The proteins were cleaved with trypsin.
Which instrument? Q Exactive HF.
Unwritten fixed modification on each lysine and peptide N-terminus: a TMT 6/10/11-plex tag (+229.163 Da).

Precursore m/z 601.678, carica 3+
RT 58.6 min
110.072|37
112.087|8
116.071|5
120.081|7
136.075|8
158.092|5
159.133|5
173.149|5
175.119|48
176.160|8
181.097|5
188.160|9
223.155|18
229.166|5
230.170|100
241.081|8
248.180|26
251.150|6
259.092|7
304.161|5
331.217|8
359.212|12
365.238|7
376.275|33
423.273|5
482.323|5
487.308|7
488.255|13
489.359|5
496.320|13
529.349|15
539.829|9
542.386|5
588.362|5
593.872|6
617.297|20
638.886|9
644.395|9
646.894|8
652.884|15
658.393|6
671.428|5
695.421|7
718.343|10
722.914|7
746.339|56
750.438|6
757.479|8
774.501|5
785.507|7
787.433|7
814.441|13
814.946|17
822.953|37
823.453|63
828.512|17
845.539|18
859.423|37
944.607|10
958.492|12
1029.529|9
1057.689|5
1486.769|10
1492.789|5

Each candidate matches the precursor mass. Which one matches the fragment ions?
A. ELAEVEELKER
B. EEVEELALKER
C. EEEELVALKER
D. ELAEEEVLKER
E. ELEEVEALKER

Candidate C, EEEELVALKER.

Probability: 99%
Fragment assignments:
| m/z | ion |
|---|---|
| 175.119 | y1 |
| 304.161 | y2 |
| 774.501 | y4 |
| 845.539 | y5 |
| 423.273 | y5++ |
| 944.607 | y6 |
| 1057.689 | y7 |
| 529.349 | y7++ |
| 593.872 | y8++ |
| 658.393 | y9++ |
| 722.914 | y10++ |
| 359.212 | b1 |
| 488.255 | b2 |
| 617.297 | b3 |
| 746.339 | b4 |
| 859.423 | b5 |
| 958.492 | b6 |
| 1029.529 | b7 |
| 750.438 | b9++ |
| 158.092 | y1-NH3 |
| 644.395 | y3-NH3 |
| 757.479 | y4-NH3 |
| 828.512 | y5-NH3 |
| 718.343 | a4 |
| 542.386 | internal ALK |
| 671.428 | internal ALKE |
| 112.087 | imm(R-NH3) |
| 230.170 | cleaved tag |